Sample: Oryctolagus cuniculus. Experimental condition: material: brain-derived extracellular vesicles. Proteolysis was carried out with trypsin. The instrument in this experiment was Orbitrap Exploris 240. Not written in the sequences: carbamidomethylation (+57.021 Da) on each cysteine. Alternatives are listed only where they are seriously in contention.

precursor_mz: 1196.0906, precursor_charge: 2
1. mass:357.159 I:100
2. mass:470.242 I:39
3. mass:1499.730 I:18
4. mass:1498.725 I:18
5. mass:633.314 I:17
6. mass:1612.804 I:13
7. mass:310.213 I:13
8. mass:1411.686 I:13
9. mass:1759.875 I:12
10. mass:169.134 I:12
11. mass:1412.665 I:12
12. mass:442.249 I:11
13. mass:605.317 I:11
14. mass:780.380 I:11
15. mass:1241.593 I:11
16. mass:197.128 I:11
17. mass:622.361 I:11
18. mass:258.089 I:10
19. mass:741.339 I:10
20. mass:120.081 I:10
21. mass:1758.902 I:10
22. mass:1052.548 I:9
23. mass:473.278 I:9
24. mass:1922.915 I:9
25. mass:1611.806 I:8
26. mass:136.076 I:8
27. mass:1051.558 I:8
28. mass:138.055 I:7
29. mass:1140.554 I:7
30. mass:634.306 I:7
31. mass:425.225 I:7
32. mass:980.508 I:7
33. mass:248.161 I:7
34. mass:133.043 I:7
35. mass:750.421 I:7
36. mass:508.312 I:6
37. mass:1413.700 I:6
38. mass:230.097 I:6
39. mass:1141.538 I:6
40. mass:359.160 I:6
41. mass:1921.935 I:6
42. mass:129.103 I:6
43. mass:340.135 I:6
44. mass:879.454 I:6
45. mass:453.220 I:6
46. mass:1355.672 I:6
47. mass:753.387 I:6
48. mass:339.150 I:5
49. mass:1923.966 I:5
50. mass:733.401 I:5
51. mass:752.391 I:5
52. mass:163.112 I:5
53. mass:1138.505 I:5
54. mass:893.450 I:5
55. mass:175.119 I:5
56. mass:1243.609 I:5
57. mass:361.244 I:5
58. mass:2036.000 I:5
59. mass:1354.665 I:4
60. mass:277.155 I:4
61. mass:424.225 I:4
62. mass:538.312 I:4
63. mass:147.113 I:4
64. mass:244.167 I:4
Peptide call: CPVLYFLSGLTCTEQNFITK, secure
Elemental formula: C108H167N25O32S2 | Theoretical neutral mass: 2390.1650 Da | Error: +0.7 ppm | Matched intensity: 76% | Bond coverage: 18 of 19 | Residues whose order the peaks leave open: C1-P2
What each peak is: 147.113 = y1 | 248.161 = y2 | 361.244 = y3 | 508.312 = y4 | 622.361 = y5 | 750.421 = y6 | 879.454 = y7 | 1140.554 = y9 | 1241.593 = y10 | 1354.665 = y11 | 1498.725 = y13 | 1611.806 = y14 | 1758.902 = y15 | 1921.935 = y16 | 258.089 = b2 | 357.159 = b3 | 470.242 = b4 | 633.314 = b5 | 780.380 = b6 | 893.450 = b7 | 980.508 = b8 | 1411.686 = b12 | 129.103 = y1-H2O | 733.401 = y6-NH3 | 741.339 = y13-NH3++ | 339.150 = b3-H2O | 133.043 = a1 | 230.097 = a2 | 442.249 = a4 | 605.317 = a5 | 169.134 = internal PV-CO | 197.128 = internal PV | 277.155 = internal LY | 310.213 = internal PVL | 424.225 = internal LYF | 473.278 = internal PVLY | 120.081 = immonium F | 136.076 = immonium Y | 1355.672 = y11 13C | 1499.730 = y13 13C | 1612.804 = y14 13C